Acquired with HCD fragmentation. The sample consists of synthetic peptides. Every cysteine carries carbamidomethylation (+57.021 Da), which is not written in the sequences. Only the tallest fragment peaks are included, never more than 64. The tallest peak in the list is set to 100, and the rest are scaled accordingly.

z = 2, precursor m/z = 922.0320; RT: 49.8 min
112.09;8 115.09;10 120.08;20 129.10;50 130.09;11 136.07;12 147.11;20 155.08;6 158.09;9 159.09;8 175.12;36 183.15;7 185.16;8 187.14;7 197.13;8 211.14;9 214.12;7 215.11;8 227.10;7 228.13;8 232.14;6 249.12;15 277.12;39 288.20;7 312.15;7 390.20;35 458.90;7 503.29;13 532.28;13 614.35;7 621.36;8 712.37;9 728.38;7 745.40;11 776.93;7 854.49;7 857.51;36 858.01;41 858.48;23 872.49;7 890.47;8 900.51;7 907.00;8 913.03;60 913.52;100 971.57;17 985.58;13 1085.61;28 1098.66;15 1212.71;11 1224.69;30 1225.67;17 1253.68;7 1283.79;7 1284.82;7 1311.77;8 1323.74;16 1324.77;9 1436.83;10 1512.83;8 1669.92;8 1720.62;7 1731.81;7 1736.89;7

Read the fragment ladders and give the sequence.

The neutral mass of the precursor (m/z 922.0320, 2+) is 1842.049 Da.

In the y series, reading runs from the C-terminus and begins at water plus a proton (19.018):
y1 175.12: +156.10 = R
y2 232.14: +57.02 = G
y 532.28: +300.14 = a mass that would fit H + Y, or N + W
y 745.40: +213.12 = a mass that would fit G + R, or N + V
y 858.48: +113.08 = L/I
y 971.57: +113.09 = L/I
y 1085.61: +114.04 = N
End of the y ladder to MH+: 757.45 = an unassigned stretch

b-ion ladder, read starting at the N-terminus, from a single proton (1.007):
b2 277.12: +276.11 = a mass that would fit E + F
b3 390.20: +113.08 = L/I
b4 503.29: +113.09 = L/I
b 872.49: +369.20 = an unassigned stretch
b 985.58: +113.09 = L/I
b 1098.66: +113.08 = L/I
b 1212.71: +114.05 = N
b 1311.77: +99.06 = V
b 1512.83: +201.06 = a mass that would fit N + S
MH+ less water exceeds the last b ion by 312.22, corresponding to perhaps R + R

From b 503.29, y 1085.61 and the neutral mass: 255.16 = a mass that would fit R + V
From b 1512.83, y 232.14 and the neutral mass: 99.09 = V

Reading, N- to C-terminus: {276.11}LL{255.16}NLLNV{201.06}VGR (unresolved stretches are given as masses). Leu and Ile weigh the same, so both are written L.

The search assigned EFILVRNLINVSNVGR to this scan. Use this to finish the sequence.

276.11 Da is EF, whose residues add up to 276.111.
255.16 Da is VR, whose residues add up to 255.170.
201.06 Da is SN, whose residues add up to 201.075.
Calculated mass 1842.048 Da; observed 1842.049 Da.

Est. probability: 99%
Peak identities:
- Imm-R-17, 112.09
- Imm-F, 120.08
- y(1)-17, 158.09
- y(1), 175.12
- internal NV, 214.12
- y(2)-17, 215.11
- internal NL, 228.13
- y(2), 232.14
- a(2), 249.12
- b(2), 277.12
- b(3), 390.20
- b(4), 503.29
- y(5), 532.28
- y(11)^2, 621.36
- y(7)-17, 728.38
- y(7), 745.40
- b(7)-18, 854.49
- y(15)^2, 857.51
- y(15)^2 M+1, 858.01
- y(8), 858.48
- b(7), 872.49
- precursor-18^2, 913.03
- precursor-17^2, 913.52
- y(9), 971.57
- b(8), 985.58
- y(10), 1085.61
- b(9), 1098.66
- b(10), 1212.71
- y(11)-17, 1224.69
- a(11), 1283.79
- b(11), 1311.77
- y(12)-17, 1323.74
- y(13)-17, 1436.83
- b(13), 1512.83